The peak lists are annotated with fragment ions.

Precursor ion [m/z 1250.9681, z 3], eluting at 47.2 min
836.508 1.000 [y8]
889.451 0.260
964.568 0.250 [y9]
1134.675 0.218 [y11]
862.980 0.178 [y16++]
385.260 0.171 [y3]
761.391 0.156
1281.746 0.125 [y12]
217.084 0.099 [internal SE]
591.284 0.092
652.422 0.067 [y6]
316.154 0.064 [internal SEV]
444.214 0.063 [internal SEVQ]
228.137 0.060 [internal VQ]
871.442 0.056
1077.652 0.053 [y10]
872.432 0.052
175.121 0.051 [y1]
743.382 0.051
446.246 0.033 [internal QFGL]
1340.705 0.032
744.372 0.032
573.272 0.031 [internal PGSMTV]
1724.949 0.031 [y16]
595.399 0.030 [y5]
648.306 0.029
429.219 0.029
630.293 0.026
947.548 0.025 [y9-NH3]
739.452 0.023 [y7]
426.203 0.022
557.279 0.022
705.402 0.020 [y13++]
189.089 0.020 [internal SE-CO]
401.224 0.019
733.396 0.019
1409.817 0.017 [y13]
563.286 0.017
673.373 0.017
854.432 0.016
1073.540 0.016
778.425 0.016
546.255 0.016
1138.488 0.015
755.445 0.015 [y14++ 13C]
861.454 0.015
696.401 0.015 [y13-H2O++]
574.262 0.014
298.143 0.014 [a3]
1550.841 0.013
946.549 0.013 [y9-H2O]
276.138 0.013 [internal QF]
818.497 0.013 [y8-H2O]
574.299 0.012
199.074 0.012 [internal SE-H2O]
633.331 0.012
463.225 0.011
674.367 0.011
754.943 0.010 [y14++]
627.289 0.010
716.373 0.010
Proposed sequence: [Acetyl]-PGEPGSMTVTWTTWVPTRSEVQFGLQPSGPLPLR
Conf.: highly likely, 90%
Other possibilities: none
Chemical formula: C170H260N44O50S
Calculated monoisotopic mass: 3749.8876 Da
Error: -1.4 ppm
Bonds covered: 13 of 33
Protein: Acid phosphatase type 7 (ACP7, Q6ZNF0)
Taxon: Homo sapiens
Neutral mass: 3749.882 Da
Order not fixed by the main ion series: P1-R18, S19-E20, P30-L31, P32-L33

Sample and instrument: The sample was sourced from Homo sapiens. The peptide ions were fragmented by HCD.